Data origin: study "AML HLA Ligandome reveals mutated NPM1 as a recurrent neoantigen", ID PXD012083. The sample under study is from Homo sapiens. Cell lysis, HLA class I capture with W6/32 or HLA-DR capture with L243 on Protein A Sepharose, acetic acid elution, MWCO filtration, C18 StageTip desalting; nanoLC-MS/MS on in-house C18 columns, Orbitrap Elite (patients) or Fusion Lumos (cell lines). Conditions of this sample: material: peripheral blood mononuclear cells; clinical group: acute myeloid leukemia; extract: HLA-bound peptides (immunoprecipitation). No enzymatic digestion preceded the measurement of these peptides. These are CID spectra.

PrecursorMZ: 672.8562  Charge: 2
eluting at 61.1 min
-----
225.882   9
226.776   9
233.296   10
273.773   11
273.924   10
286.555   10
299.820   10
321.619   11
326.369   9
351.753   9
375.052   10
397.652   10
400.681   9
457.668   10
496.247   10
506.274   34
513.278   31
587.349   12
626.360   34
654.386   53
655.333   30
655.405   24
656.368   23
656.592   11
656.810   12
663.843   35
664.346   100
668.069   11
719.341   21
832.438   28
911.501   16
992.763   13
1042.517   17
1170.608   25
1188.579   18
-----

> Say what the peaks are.
496.247 b4-17, 513.278 b4, 626.360 b5, 663.843 precursor-18(2+), 664.346 precursor-17(2+), 719.341 y6, 832.438 y7, 911.501 b8, 1042.517 b9, 1170.608 b10

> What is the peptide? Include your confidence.
RINELPSTMQR 99%

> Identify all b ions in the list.
b4, b5, b8, b9 and b10.